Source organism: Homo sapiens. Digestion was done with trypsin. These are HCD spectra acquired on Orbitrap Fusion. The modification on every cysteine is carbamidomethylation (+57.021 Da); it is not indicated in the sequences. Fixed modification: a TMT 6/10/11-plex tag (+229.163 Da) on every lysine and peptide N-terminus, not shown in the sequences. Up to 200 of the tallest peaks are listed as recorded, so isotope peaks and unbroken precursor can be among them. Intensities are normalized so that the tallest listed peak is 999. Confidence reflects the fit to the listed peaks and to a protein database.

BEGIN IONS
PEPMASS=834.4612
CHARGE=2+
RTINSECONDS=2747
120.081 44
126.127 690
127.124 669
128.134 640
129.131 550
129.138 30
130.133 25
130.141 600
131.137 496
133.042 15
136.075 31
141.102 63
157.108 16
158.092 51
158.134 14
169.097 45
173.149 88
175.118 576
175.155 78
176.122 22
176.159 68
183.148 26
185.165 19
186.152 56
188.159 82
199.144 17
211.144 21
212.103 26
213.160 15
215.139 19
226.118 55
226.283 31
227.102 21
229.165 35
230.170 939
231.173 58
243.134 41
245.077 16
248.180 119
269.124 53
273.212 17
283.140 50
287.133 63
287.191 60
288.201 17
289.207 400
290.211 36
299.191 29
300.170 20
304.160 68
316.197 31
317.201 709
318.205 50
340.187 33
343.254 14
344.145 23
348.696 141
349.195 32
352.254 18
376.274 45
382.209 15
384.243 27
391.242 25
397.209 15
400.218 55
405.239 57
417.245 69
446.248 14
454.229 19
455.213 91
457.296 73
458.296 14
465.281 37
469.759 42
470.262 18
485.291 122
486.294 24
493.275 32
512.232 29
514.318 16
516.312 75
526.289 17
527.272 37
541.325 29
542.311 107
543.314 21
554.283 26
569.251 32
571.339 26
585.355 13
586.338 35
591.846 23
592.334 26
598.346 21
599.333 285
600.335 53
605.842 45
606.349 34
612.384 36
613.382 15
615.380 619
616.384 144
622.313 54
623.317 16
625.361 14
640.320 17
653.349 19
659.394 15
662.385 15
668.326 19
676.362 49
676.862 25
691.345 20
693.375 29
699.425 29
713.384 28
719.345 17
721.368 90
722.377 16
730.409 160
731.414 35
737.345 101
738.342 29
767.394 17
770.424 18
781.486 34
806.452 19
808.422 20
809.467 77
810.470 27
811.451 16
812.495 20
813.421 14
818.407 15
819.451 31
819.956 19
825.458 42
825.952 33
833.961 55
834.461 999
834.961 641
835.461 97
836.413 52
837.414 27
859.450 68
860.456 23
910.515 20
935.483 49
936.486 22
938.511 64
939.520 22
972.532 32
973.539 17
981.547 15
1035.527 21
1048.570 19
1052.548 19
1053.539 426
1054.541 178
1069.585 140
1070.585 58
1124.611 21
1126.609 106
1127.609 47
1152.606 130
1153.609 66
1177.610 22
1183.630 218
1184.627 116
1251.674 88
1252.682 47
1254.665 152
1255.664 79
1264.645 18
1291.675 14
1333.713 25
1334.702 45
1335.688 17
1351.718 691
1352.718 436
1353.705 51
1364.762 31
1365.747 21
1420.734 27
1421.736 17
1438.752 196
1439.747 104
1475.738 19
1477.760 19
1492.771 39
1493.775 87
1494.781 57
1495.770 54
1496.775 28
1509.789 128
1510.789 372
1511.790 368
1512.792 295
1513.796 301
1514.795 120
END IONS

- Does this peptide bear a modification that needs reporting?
  No.

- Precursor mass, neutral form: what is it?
  1666.908 Da. Working: subtract the proton mass 1.00728 from the m/z, then multiply by 2.

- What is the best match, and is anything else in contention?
  SPAGGPLEDVVIER
Chance of being right: 99%
Also possible: nothing close

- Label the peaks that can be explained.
  175.118 (y1), 304.160 (y2), 417.245 (y3), 516.312 (y4), 615.380 (y5), 730.409 (y6), 859.450 (y7), 972.532 (y8), 1069.585 (y9), 1126.609 (y10), 1183.630 (y11), 1254.665 (y12), 1351.718 (y13), 676.362 (y13++), 317.201 (b1), 485.291 (b3), 542.311 (b4), 599.333 (b5), 809.467 (b7), 938.511 (b8), 1053.539 (b9), 1152.606 (b10), 1251.674 (b11), 1364.762 (b12), 157.108 (y1-H2O), 158.092 (y1-NH3), 287.133 (y2-NH3), 400.218 (y3-NH3), 713.384 (y6-NH3), 526.289 (y9-H2O++), 1333.713 (y13-H2O), 1334.702 (y13-NH3), 1035.527 (b9-H2O), 289.207 (a1), 457.296 (a3), 514.318 (a4), 571.339 (a5), 910.515 (a8), 1124.611 (a10), 825.458 (precursor-H2O++), 834.461 (precursor++), 141.102 (internal PA-CO), 169.097 (internal PA), 183.148 (internal PL-CO), 185.165 (internal VI-CO), 199.144 (internal VV), 211.144 (internal PL), 212.103 (internal GGP), 213.160 (internal VI), 215.139 (internal LE-CO), 226.118 (internal PAG), 243.134 (internal LE), 245.077 (internal ED), 283.140 (internal PAGG), 340.187 (internal PLE), 344.145 (internal EDV), 397.209 (internal GPLE), 455.213 (internal PLED), 493.275 (internal PAGGPL), 554.283 (internal PLEDV), 653.349 (internal PLEDVV), 230.170 (cleaved tag), 126.127 (reporter ion), 127.124 (reporter ion), 128.134 (reporter ion), 129.131 (reporter ion), 129.138 (reporter ion), 130.133 (reporter ion), 130.141 (reporter ion), 131.137 (reporter ion), 176.122 (y1 13C), 231.173 (cleaved tag 13C), 290.211 (a1 13C), 318.205 (b1 13C), 458.296 (a3 13C), 486.294 (b3 13C), 543.314 (b4 13C), 600.335 (b5 13C), 616.384 (y5 13C), 676.862 (y13++ 13C), 731.414 (y6 13C), 810.470 (b7 13C), 834.961 (precursor++ 13C), 835.461 (precursor++ 13C2), 860.456 (y7 13C), 939.520 (b8 13C), 973.539 (y8 13C), 1054.541 (b9 13C), 1070.585 (y9 13C), 1127.609 (y10 13C), 1153.609 (b10 13C), 1184.627 (y11 13C), 1252.682 (b11 13C), 1255.664 (y12 13C), 1352.718 (y13 13C)

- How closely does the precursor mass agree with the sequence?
  The m/z calculates to 834.4619, so the error is -0.9 ppm.

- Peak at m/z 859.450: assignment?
  m/z 859.450: y7, the last 7 residues (EDVVIER), charge 1+.